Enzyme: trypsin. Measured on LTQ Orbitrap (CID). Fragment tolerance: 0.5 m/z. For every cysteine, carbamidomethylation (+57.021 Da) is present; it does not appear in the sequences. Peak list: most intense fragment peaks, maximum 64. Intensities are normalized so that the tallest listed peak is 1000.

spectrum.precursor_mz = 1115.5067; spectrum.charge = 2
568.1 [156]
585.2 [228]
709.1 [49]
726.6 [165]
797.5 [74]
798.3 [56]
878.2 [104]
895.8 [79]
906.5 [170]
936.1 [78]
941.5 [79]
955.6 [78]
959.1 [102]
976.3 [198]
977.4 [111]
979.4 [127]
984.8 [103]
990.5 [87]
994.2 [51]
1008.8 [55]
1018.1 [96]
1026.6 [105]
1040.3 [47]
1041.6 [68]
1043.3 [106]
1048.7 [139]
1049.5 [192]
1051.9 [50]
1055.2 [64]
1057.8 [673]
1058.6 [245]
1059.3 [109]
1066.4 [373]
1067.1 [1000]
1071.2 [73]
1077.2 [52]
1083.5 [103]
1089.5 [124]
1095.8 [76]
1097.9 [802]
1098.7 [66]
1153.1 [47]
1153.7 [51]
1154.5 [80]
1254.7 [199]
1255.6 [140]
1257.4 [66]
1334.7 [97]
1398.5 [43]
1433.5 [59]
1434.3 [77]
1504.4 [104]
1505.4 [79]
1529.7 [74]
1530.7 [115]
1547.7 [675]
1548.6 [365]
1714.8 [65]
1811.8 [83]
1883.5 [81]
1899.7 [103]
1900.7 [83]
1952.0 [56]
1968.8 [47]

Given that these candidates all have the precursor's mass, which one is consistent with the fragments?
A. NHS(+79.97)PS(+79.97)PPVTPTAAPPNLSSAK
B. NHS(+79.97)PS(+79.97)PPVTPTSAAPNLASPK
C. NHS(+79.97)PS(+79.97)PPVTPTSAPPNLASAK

B, i.e. NHS(+79.97)PS(+79.97)PPVTPTSAAPNLASPK.

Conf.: 98%
Identified fragments: y16 (1547.7) | p-H3PO4^2+ (1066.4) | y16 M+1 (1548.6) | b5-H3PO4 (585.2) | y13 (1254.7) | b8 (976.3) | y20-H2O^2+ or a9 (1049.5) | y18^2+ (906.5) | y13 M+1 (1255.6) | b9-H3PO4 (979.4) | y16-NH3 (1530.7) | b8 M+1 (977.4) | b9-H2O (1059.3) | b8-H3PO4 (878.2) | b14 (1504.4) | b18 (1899.7) | b8-NH3 (959.1) | y18 (1811.8) | b18 M+1 (1900.7) | b14 M+1 (1505.4) | y10 (955.6) | y16-H2O (1529.7) | y8 (797.5) | b11-H2O (1257.4) | y17 (1714.8) | b13 (1433.5) | b9 (1077.2) | y12 (1153.7) | b19-H2O (1968.8)